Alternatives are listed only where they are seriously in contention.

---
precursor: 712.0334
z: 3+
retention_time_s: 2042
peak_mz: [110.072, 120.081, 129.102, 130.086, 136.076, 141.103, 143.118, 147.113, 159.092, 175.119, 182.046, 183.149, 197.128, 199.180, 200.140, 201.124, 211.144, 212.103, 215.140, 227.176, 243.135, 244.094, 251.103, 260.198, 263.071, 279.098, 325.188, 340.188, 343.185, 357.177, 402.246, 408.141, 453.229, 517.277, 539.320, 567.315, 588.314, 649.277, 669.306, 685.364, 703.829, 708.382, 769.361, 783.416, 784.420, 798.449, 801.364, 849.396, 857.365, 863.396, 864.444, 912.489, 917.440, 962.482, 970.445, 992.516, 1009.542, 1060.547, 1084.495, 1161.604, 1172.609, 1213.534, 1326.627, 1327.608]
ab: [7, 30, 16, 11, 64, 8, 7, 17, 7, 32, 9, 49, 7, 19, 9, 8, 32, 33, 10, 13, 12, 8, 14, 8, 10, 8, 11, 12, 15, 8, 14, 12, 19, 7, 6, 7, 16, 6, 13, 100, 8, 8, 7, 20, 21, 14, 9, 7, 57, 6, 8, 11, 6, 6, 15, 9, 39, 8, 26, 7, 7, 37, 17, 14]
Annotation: 120.081 -> imm F | 136.076 -> imm Y | 175.119 -> y1 | 199.180 -> a2 | 227.176 -> b2 | 325.188 -> int PNL | 343.185 -> y6²⁺ | 402.246 -> y3 | 517.277 -> y4 | 588.314 -> y5 | 685.364 -> y6 | 798.449 -> y7 | 912.489 -> y8 | 962.482 -> b9 | 992.516 -> y9-NH3 | 1009.542 -> y9 | 1172.609 -> y10
Rank 1: LLSSGFEEVYPNLPADVQR (prob. 0.99)
Molecular formula: C96H148N24O31; Mass error: +1.9 ppm; Bonds covered: 10 of 18; Source protein: Ran-binding protein 6 (RANBP6, O60518); Residues: 77-95

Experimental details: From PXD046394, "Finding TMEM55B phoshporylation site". This sample is of Homo sapiens origin. GFP-Trap immunoprecipitation from U2OS lysates, SDS-PAGE, and excision of gel bands. Proteins were reduced with TCEP, alkylated with chloroacetamide and digested with chymotrypsin. Analysed by nanoLC on an Orbitrap Fusion Lumos; phosphosites scored with Mascot/ptmRS. Sample details: strain: U2OS; material: cells; genotype: TMEM55B wild type-GFP expression (adenovirus); extract: GFP pull-down, gel band, chymotrypsin digest. For these measurements the instrument was Orbitrap Fusion Lumos and fragmentation was done by HCD.